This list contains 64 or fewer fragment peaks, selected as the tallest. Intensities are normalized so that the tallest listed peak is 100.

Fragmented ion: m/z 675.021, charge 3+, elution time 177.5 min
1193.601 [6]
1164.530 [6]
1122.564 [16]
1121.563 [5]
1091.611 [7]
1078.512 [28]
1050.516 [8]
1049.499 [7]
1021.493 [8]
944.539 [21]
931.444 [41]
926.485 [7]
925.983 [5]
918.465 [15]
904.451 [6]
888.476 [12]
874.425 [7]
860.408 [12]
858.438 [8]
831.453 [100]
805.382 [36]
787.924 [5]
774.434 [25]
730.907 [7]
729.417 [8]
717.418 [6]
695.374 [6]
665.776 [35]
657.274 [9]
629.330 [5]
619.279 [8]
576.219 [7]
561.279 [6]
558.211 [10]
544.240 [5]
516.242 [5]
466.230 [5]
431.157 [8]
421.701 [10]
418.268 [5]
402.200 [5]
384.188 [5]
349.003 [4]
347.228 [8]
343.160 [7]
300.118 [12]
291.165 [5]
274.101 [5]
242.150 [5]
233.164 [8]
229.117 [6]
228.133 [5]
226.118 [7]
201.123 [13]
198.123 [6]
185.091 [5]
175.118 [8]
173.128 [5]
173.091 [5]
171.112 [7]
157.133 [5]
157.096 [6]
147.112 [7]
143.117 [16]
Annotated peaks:
| m/z | ion |
|---|---|
| 147.11 | y1 |
| 347.23 | y3 |
| 418.27 | y4 |
| 717.42 | y7 |
| 774.43 | y8 |
| 831.45 | y9 |
| 944.54 | y10 |
| 1091.61 | y11 |
| 201.12 | y4-NH3++ |
| 228.13 | int. IGG |
| 274.10 | int. SAD |
Rank 1: K(cm)AVSADSSGAFIGGGELASLK
Confidence: very low
Could also be: none

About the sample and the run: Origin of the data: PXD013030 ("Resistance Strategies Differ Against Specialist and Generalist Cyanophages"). Recorded for this sample: organism: Synechococcus; treatment: cyanophage infection. Digested with trypsin. How were the spectra acquired? On Q Exactive, using HCD.